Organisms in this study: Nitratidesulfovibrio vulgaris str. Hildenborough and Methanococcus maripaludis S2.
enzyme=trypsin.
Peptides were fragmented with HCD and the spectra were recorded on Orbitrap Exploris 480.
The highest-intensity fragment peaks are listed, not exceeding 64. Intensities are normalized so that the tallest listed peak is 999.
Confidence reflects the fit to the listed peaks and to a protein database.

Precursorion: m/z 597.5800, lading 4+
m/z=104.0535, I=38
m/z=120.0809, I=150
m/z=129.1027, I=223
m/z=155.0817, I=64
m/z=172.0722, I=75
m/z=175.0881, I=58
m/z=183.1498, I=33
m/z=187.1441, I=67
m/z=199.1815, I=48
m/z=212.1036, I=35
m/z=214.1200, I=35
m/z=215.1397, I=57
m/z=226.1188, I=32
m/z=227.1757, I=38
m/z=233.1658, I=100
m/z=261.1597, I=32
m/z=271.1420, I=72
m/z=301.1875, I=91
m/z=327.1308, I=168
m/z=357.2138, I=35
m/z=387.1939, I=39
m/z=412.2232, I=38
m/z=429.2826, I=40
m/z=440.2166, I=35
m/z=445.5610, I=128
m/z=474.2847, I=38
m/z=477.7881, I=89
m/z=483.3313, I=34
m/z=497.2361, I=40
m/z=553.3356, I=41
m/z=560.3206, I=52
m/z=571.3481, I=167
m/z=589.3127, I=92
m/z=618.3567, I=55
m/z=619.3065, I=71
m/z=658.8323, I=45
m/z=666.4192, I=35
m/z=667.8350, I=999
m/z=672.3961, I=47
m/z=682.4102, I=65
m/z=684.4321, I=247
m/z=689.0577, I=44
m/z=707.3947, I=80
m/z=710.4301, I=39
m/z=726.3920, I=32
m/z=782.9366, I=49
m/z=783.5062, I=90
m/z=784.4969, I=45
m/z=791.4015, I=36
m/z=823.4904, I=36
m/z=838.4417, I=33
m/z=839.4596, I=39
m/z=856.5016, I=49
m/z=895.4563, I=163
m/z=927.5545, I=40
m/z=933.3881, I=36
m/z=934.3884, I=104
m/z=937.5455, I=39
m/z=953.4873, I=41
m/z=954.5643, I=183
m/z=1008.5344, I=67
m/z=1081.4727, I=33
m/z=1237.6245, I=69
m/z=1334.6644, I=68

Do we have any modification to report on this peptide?
No modifications to list.

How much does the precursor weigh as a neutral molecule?
2386.291 Da, found by subtracting 1.00728 from the m/z and multiplying the difference by 4.

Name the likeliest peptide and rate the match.
KDLTIIVNGVPGGDLGMFMKGPK (0.99)

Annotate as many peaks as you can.
y13++ 667.8350, b6 684.4321, y1-H2O 129.1027, b9 954.5643, int. PGGD 327.1308, b5 571.3481, y8 895.4563, immonium F 120.0809, y13+++ 445.5610, y3 301.1875, b7 783.5062, b9++ 477.7881, y6 707.3947, int. NG 172.0722, int. VNG 271.1420, y12++ 619.3065, y12 1237.6245, y13 1334.6644, int. LT-CO 187.1441, y9 1008.5344, int. PG 155.0817, int. LT 215.1397, y5 560.3206, int. II-CO 199.1815, y13-H2O++ 658.8323, b5-H2O 553.3356, y4 429.2826, int. PGGDLG 497.2361, b9-NH3 937.5455, immonium M 104.0535, int. II 227.1757, b3 357.2138, b6-H2O 666.4192, int. VN 214.1200, int. PGGDL 440.2166, int. PGG 212.1036, y7 838.4417, b2-H2O 226.1188

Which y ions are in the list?
y3, y4, y5, y6, y7, y8, y9, y12 and y13.

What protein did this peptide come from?
Glutamate synthase large subunit archaeal subunit 3 (MMP0082, Q6M136, Methanococcus maripaludis), residues 58 to 80.

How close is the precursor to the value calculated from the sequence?
Theoretical m/z 597.5761; mass error +6.5 ppm.